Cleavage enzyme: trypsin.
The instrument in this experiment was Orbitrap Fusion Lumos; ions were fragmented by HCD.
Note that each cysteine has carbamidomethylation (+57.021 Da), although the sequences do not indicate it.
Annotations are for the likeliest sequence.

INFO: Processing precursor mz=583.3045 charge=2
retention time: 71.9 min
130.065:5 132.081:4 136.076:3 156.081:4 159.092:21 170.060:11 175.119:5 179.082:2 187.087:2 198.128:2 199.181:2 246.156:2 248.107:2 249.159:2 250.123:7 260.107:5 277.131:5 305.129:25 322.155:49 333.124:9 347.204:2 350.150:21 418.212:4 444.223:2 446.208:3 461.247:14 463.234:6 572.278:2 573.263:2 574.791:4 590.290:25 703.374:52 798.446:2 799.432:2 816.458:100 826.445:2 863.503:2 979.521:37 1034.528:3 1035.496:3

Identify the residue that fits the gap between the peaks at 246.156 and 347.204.
The step is 101.048; threonine (T) has residue mass 101.048 and matches it.

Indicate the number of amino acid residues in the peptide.
9 residues.

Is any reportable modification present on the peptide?
None.

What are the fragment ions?
y1 at 175.12, y2 at 246.16, y3 at 347.20, y4 at 461.25, y5 at 590.29, y6 at 703.37, y7 at 816.46, y8 at 979.52, b2 at 350.15, b3 at 463.23, y4-NH3 at 444.22, y5-H2O at 572.28, y5-NH3 at 573.26, y7-H2O at 798.45, y7-NH3 at 799.43, a2 at 322.16, parent-NH3^2 at 574.79, Imm-Y at 136.08, Imm-W at 159.09

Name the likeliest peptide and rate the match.
WYLLENTAR
Probability correct: 99%
Not ruled out: none in contention

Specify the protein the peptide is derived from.
Histidine--tRNA ligase (hisS, Q2RHW0), residues 20 to 28 (other genes whose proteins hold it: 1).

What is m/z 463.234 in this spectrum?
The annotation at m/z 463.234 is b3, which stands for the first 3 residues (WYL), charge 1+.